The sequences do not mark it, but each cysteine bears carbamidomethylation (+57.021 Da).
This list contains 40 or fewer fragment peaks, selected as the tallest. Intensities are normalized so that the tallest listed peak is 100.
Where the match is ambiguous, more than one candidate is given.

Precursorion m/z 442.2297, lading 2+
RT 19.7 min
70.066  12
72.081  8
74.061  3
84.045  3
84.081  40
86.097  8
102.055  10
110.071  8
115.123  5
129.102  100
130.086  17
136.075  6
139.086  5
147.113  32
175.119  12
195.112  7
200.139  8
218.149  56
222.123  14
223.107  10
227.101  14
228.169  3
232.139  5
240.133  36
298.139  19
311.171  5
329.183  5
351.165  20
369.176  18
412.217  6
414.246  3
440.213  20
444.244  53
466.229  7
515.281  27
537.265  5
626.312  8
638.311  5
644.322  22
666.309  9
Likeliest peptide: [Gln->pyro-Glu]-QKEAPEAK
Probability correct: 99%
Runners-up: none in contention
PTMs: cyclisation to pyroglutamate on the N-terminus
Elemental formula: C38H62N10O14
Calculated monoisotopic mass: 882.4447 Da
Intensity explained: 87%
Cleavages seen: 6 of 7
Protein: Nucleolin (Ncl, P09405)
Taxon: Mus musculus
Neutral mass: 882.445 Da
Residues whose order the peaks leave open: Q1-K2
Peak annotations: 129.102 [y1-H2O]; 218.149 [y2]; 444.244 [y4]; 84.081 [imm K-NH3]; 240.133 [b2]; 147.113 [y1]; 515.281 [y5]; 644.322 [y6]; 440.213 [b4]; 351.165 [b3-H2O]; 298.139 [internal EAP]; 369.176 [b3]; 130.086 [y1-NH3]; 222.123 [b2-H2O]; 227.101 [internal PE]; 70.066 [imm P]; 102.055 [imm E]; 223.107 [b2-NH3]; 666.309 [b6]; 626.312 [y6-H2O]; 200.139 [y2-H2O]; 412.217 [a4]; 329.183 [y3-H2O]; 638.311 [a6]; 537.265 [b5]; 84.045 [a1]

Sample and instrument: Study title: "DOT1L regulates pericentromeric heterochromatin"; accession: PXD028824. The sample was sourced from Mus musculus. Recorded for this sample: material: embryonic stem cells. Digested with trypsin. Instrument: Q Exactive Plus.